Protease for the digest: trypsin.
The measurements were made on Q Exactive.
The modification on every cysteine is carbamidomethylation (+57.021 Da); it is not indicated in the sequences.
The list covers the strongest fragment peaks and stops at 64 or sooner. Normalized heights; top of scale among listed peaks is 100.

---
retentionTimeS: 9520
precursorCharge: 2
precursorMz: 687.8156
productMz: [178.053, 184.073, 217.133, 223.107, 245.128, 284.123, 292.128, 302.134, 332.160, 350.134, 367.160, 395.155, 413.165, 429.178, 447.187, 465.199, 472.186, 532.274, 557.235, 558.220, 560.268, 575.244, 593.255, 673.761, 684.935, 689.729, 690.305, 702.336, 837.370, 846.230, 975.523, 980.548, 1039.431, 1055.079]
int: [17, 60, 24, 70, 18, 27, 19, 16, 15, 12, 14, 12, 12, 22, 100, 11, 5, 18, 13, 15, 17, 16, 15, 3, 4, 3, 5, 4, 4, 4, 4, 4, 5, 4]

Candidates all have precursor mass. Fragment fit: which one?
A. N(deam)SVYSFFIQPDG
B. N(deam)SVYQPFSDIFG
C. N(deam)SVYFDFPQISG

B, that is, N(deam)SVYQPFSDIFG.

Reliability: 0.98
What each peak is: 217.133 = int PF-CO, 223.107 = y2+, 245.128 = int PF, 284.123 = b3-H2O+, 292.128 = int YQ, 302.134 = b3+, 332.160 = int PFS, 350.134 = int FSD, 447.187 = b4-H2O+, 465.199 = b4+, 560.268 = int PFSDI, 575.244 = b5-H2O+, 593.255 = b5+, 690.305 = b6+, 837.370 = b7+, 1039.431 = b9+